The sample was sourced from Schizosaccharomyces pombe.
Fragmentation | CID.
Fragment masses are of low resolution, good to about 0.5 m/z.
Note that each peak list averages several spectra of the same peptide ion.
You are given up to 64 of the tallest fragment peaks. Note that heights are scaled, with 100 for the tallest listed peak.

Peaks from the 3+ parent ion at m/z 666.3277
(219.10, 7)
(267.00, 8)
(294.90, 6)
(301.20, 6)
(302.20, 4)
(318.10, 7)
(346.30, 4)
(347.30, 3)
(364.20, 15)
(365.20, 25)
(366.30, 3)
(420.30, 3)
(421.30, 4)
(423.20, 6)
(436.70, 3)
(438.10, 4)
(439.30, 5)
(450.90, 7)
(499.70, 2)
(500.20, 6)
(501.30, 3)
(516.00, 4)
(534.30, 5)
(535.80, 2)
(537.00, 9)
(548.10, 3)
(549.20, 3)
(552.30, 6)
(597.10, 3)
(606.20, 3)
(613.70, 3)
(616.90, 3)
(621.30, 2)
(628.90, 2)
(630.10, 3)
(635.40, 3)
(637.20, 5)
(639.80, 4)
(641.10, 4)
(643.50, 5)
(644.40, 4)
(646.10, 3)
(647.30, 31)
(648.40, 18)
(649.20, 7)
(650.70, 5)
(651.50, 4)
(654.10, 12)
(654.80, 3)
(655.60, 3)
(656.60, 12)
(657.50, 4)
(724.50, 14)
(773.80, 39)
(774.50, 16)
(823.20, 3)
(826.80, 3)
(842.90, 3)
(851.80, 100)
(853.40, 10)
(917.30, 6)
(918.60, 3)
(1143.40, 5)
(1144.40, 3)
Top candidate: YMGVVDVTSDIYHSSPVK
Confidence: 90%
PTMs: none; Molecular formula: C89H137N21O29S; Monoisotopic mass: 1995.9612 Da; Matched intensity: 37%; Bond coverage: 5 of 17
Peak annotations: 851.80: y16++, 773.80: y14++, 724.50: y13++, 654.10: y6, 267.00: a2, 450.90: b4, 294.90: b2, 823.20: y15++